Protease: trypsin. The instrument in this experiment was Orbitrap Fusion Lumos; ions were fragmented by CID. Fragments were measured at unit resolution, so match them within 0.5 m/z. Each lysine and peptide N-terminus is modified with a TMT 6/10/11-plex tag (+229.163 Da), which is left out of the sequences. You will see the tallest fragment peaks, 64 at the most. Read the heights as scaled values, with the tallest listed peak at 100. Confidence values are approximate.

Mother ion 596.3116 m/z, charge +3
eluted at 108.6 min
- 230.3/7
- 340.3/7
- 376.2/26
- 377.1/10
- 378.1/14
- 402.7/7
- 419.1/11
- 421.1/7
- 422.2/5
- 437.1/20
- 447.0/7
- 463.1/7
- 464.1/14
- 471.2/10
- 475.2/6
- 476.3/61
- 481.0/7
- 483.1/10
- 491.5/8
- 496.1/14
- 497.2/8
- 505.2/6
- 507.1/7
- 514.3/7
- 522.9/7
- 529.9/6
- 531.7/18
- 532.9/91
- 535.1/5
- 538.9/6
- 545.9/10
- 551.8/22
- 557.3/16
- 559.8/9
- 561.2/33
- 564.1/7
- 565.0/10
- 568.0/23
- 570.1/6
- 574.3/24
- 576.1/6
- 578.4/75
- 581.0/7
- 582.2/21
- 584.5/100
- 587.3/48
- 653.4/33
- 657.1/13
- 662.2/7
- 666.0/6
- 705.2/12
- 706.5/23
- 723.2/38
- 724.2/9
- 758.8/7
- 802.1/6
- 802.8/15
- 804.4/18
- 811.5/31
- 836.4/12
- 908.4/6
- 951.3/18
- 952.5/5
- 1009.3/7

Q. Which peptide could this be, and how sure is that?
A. LSPGGYFIGTTPNSF (99%)

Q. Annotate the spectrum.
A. y4 = 464.1, b7++ = 476.3, b8++ = 532.9, b9++ = 561.2, y5 = 565.0, b11-H2O++ = 653.4, b11++ = 662.2, y7-H2O = 705.2, y7 = 723.2, y7 isotope = 724.2, b13-H2O++ = 758.8, b6 = 804.4, b14++ = 811.5, y8 = 836.4, b7 = 951.3, b7 isotope = 952.5

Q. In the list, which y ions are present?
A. y4, y5, y7 and y8.